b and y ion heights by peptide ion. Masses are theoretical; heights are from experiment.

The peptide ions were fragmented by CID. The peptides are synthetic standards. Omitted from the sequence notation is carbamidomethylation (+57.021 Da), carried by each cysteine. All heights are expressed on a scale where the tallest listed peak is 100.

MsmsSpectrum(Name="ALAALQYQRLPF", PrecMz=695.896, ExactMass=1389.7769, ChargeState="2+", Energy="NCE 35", mz=[1128.652,263.139,508.288,564.830,532.324,1015.568,660.383,859.467,823.446,951.505,568.345,376.223,603.835,613.356,731.409,327.203,440.287,1064.589,412.227], I=[100,40,18,15,11,10,9,8,7,7,6,5,5,5,5,3,3,2,1], label=["b10+","y2+","b9++","b10++","y4+","b9+","y5+","b8+","y6+","y7+","b6+","y3+","y10++","b11++","b7+","b4+","b5+","y8+","y6++"])

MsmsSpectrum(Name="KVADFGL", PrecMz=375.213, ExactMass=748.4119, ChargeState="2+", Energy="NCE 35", mz=[618.325,561.303,189.123,299.208,451.219,522.256,414.235,336.192,132.102,228.171,309.666], I=[100,42,27,27,27,26,23,22,21,14,8], label=["b6+","b5+","y2+","b3+","y4+","y5+","b4+","y3+","y1+","b2+","b6++"])

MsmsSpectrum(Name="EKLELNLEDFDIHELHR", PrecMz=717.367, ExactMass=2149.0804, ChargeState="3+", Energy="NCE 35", mz=[946.979,825.915,769.373,890.437,691.363,402.727,533.775,673.827,554.305,591.289,655.810,1066.543,988.492,798.899,804.448,616.314,346.185,863.420,1084.552,712.352,371.229,613.356,312.178,425.262,727.398,840.483,919.474,460.241,730.369,1011.026,1181.570,1346.647,542.780,969.525,250.639,307.181,364.203,420.745,485.266,500.271,1459.731,277.656,1310.612], I=[100,60,53,51,38,28,22,21,18,17,17,14,13,11,10,9,8,8,8,7,6,6,5,5,5,5,5,4,4,4,4,4,3,3,2,2,2,2,2,2,2,1,1], label=["y15++","y13++","y12++","y14++","y5+","y6++","y8++","b11++","y4+","y9++","y10++","y8+","b16++","b13++","y6+","b10++","y5++","b14++","b9+","y11++","b3+","b5+","y2+","y3+","b6+","b7+","y7+","y7++","b12++","y16++","y9+","b11+","b9++","b8+","b4++","b5++","b6++","b7++","b8++","b4+","b12+","y4++","y10+"])

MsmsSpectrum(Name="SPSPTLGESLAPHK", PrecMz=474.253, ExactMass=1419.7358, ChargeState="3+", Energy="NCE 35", mz=[618.833,575.317,185.092,381.224,452.262,326.692,272.124,838.442,419.725,526.790,565.346,637.822,652.378,667.359,769.373,856.405,951.526,283.176,284.172,583.309,640.330,781.420,969.489], I=[100,52,23,17,14,9,8,8,7,7,7,7,6,6,5,5,3,2,2,2,1,1,1], label=["y12++","y11++","b2+","y3+","y4+","y6++","b3+","y8+","y8++","y10++","y5+","b13++","y6+","y13++","b8+","b9+","y9+","y5++","y2+","b6+","b7+","y7+","b10+"])